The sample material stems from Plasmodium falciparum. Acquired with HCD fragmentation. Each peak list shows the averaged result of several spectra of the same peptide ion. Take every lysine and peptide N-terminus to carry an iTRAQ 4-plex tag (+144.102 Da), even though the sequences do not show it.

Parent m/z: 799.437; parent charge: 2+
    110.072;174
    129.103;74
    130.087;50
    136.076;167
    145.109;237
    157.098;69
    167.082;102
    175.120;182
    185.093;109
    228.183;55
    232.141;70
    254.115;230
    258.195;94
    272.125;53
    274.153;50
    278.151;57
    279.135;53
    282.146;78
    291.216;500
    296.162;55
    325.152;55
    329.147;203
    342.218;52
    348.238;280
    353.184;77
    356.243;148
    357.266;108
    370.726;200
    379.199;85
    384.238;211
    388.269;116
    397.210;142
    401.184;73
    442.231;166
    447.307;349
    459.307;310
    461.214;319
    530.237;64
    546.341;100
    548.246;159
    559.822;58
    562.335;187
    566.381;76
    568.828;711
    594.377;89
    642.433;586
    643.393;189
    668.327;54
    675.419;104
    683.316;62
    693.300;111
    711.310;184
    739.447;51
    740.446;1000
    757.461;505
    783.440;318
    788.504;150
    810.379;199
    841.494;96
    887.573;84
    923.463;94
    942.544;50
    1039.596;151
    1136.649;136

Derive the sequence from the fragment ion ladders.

With a charge of 2+, the precursor at m/z 799.437 amounts to 1596.859 Da as a neutral molecule.

The y-ion series, read from the C-terminus, with a start of 19.018 (water plus a proton):
y1 291.216: +272.198 = K(+144.10)
y2 348.238: +57.022 = G
y3 447.307: +99.069 = V
y4 562.335: +115.028 = D
y5 675.419: +113.084 = L/I
y6 788.504: +113.085 = L/I
y7 887.573: +99.069 = V
MH+ minus the last y ion: 710.29 = an open gap

b series, read from the N-terminus, starting from a proton (1.007):
b1 232.141: +231.134 = S with the terminal +144.10
b3 461.214: +229.073 = a gap (could be D + N, in either order)
b4 548.246: +87.032 = S
b5 711.310: +163.064 = Y
b6 810.379: +99.069 = V
b7 923.463: +113.084 = L/I

Result: S[gap 229.073]SYVLLDVGK, incomplete where a mass is shown. Read L as L or I.

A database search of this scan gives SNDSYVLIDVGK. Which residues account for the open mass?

ND accounts for the 229.073 gap (calc. 229.070).
The peptide's calculated mass is 1596.860 Da.

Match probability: 0.99
Ions assigned:
mz,ion
136.076,imm. Y
145.109,tag ion
232.141,b1
272.125,internal-DVG
291.216,y1
348.238,y2
447.307,y3
461.214,b3
530.237,b4-H2O
548.246,b4
562.335,y4
675.419,y5
683.316,a5
693.300,b5-H2O
711.310,b5
788.504,y6
810.379,b6
887.573,y7
923.463,b7